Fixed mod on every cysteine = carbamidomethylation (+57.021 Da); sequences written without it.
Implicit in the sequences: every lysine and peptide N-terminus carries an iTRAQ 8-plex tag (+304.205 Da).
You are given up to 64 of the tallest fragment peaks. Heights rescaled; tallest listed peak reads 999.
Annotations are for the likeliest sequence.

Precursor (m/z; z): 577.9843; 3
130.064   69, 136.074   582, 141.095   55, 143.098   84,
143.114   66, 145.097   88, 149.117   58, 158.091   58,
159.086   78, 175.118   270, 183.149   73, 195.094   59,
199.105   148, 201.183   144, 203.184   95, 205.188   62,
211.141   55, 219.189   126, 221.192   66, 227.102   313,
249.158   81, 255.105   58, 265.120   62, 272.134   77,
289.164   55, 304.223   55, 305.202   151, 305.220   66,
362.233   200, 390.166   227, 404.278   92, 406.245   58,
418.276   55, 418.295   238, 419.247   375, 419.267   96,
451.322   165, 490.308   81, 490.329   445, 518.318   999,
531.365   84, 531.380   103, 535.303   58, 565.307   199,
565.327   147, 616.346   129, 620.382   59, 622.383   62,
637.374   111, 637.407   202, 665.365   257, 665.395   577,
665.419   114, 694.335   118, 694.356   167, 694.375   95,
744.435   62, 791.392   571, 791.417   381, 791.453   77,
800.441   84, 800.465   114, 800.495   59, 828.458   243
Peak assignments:
175.118,y1
289.164,y2
565.307,y4
694.356,y5
791.392,y6
362.233,b1
419.247,b2
518.318,b3
665.395,b4
828.458,b5
158.091,y1-NH3
272.134,y2-NH3
490.329,a3
199.105,internal PE-CO
227.102,internal PE
390.166,internal PEY
136.074,imm(Y)
Likeliest peptide: GGVFYIPEYLNR
Chance of being right: 0.99
Modified residues: only the fixed ones; Precursor mass error: +0.7 ppm; Share of listed intensity explained: 54%; Backbone bonds with an ion: 10 of 11; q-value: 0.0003; Precursor neutral mass: 1730.931 Da; Order taken from the database: Y9-L10

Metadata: Source species: Felis catus. Sample conditions: time: 7 days post-infection. The proteins underwent trypsin digestion. Instrument: TripleTOF 5600.